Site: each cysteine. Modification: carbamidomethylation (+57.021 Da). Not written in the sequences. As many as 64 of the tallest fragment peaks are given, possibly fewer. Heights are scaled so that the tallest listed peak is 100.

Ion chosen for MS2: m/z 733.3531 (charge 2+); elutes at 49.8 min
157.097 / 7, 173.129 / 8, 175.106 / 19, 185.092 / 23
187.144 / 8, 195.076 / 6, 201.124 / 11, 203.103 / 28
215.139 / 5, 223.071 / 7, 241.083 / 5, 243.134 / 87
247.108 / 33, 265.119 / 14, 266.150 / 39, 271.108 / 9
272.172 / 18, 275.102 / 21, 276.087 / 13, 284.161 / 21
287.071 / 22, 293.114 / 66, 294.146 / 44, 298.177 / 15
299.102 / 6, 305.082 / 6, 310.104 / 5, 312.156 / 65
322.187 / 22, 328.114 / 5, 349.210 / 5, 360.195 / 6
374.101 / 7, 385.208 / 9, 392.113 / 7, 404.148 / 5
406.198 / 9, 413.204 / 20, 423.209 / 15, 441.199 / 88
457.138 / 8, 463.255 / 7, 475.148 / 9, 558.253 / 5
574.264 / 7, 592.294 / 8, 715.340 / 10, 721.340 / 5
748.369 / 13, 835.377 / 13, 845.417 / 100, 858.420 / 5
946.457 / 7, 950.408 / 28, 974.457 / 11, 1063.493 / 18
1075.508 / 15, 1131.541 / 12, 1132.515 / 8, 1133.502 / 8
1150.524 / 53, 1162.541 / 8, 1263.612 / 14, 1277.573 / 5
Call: TTISLDNEENTTK
Estimated confidence: 99%
Calculated monoisotopic mass: 1464.6944 Da
Error: -1.9 ppm
Intensity explained: 22%
From protein: Mitochondrial import receptor subunit TOM70 (A0A8R2AK54)
Location: 50-62
Taxon: Bombyx mori
Observed mass: 1464.692 Da
Labelled peaks:
175.106  a2
185.092  b2-H2O
203.103  b2
298.177  b3-H2O
349.210  y3
385.208  b4-H2O
463.255  y4
592.294  y5
721.340  y6
835.377  y7
950.408  y8
1063.493  y9
1132.515  y10-H2O
1133.502  y10-NH3
1150.524  y10
1263.612  y11

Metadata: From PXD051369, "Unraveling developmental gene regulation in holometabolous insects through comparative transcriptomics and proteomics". Taxon: Bombyx mori. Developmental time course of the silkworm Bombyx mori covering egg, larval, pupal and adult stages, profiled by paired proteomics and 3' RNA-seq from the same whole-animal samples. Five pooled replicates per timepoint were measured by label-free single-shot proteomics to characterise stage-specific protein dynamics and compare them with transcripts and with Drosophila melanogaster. Digestion enzyme: trypsin. Spectra were recorded on Orbitrap Exploris 480 using HCD fragmentation.